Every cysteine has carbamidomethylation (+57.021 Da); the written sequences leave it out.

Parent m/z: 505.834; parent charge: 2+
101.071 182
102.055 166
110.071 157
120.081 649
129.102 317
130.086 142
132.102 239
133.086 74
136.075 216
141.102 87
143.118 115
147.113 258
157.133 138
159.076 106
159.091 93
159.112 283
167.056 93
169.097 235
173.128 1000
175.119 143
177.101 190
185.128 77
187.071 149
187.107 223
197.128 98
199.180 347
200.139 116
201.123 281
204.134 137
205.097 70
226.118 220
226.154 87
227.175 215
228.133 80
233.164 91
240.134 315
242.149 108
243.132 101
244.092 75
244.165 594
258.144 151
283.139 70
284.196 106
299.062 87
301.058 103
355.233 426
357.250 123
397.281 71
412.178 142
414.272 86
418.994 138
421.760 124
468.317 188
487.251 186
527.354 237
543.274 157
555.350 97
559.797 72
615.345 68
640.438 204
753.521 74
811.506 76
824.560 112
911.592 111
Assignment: VSALIGIIPK
Estimated confidence: 0.99
Modifications: none
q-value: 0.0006
Precursor neutral mass: 1009.653 Da
Termini: one end was not made by the enzyme
Order taken from the database: G6-I7
Fragment matches: 147.113 y1; 244.165 y2; 357.250 y3; 527.354 y5; 640.438 y6; 753.521 y7; 824.560 y8; 911.592 y9; 187.107 b2; 258.144 b3; 129.102 y1-H2O; 130.086 y1-NH3; 226.154 y2-H2O; 169.097 b2-H2O; 240.134 b3-H2O; 159.112 a2; 284.196 int. LIG; 355.233 int. ALIG; 397.281 int. LIGI

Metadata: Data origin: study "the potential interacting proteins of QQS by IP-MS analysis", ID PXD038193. The sample was taken from Arabidopsis thaliana. The study looks for proteins that interact with QQS in Arabidopsis anthers at flower stages 12-15. Anthers from plants overexpressing tagged QQS (35S:QQS-Flag or 35S:QQS-GFP) and from wild type were immunoprecipitated with anti-FLAG or anti-GFP and analysed by MS. Wild type serves as the background control for each tag. The sample: material: anthers; time: flower stage 12-15; genotype: wild type; extract: anti-FLAG immunoprecipitation. Digestion enzyme: trypsin. MS instrument: LTQ | fragmentation: HCD.